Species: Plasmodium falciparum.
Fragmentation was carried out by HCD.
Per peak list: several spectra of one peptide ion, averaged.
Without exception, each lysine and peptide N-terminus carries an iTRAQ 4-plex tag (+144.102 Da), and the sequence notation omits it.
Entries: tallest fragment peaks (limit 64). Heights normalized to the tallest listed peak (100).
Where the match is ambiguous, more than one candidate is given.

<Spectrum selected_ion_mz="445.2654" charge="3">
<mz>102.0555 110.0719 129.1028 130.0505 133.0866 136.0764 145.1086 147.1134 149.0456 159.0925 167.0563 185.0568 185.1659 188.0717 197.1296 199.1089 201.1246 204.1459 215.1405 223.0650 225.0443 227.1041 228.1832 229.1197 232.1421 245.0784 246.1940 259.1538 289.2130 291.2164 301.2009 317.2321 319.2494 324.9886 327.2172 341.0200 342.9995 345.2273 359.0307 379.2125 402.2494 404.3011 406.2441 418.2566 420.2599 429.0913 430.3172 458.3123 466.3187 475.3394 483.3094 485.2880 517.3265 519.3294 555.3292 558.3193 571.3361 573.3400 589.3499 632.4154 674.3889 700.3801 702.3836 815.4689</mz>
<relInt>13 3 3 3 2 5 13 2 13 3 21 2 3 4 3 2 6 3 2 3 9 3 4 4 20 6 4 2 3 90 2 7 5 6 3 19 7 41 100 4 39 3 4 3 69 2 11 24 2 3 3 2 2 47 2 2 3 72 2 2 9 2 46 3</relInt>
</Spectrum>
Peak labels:
| m/z | ion |
|---|---|
| 102.0555 | immonium E |
| 145.1086 | intact tag |
| 201.1246 | ID-CO internal |
| 204.1459 | a1 |
| 229.1197 | ID internal |
| 232.1421 | b1 |
| 245.0784 | DE internal |
| 291.2164 | y1 |
| 317.2321 | a2 |
| 327.2172 | b2-H2O |
| 345.2273 | b2 |
| 402.2494 | y2-H2O |
| 420.2599 | y2 |
| 430.3172 | a3 |
| 458.3123 | b3 |
| 519.3294 | y3 |
| 555.3292 | b4-H2O |
| 573.3400 | b4 |
| 632.4154 | y4 |
| 674.3889 | a5 |
| 702.3836 | b5 |
| 815.4689 | b6 |
Candidate sequences:
#1 SLIDEIVEK - secure, 99%
Matched intensity: 66%
Bonds covered: 8 of 8
Residues the ladder does not order: none